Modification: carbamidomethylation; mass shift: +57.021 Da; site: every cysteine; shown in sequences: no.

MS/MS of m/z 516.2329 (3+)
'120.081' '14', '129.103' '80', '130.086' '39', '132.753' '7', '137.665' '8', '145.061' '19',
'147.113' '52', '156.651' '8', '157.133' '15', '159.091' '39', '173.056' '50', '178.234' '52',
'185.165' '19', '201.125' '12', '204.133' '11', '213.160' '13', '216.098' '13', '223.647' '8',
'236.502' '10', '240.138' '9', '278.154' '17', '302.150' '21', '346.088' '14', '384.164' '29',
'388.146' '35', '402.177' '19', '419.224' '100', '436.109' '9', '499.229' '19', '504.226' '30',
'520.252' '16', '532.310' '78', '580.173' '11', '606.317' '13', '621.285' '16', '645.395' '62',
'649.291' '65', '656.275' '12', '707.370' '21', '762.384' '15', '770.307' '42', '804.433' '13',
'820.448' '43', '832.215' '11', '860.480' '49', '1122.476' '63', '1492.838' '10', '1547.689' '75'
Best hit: DRFTEKDDDFMK (prob. 0.99)
Formula: C66H99N17O24S | Calculated mass: 1545.6770 Da | Intensity explained: 33% | Protein's organism: Trichoplusia ni | Neutral mass: 1545.677 Da | Order not shown by the fragments: D1-T4
Peaks accounted for: imm F 120.081, y1-H2O 129.103, y1-NH3 130.086, y1 147.113, y2 278.154, int DDD 346.088, b3-NH3 402.177, b8²⁺ 504.226, b4 520.252, b5 649.291, y6 770.307, b9 1122.476

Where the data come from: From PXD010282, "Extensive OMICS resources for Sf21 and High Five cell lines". Organisms in this study: Spodoptera frugiperda and Trichoplusia ni. Conditions of this sample: strain: High Five; material: cells; extract: tryptic peptides, high pH reversed-phase prefractionated; method: MaxQuant Andromeda peak list, HCD FTMS. Digestion of the proteins employed trypsin. Charge deconvolution was applied to those fragments whose charge was readable.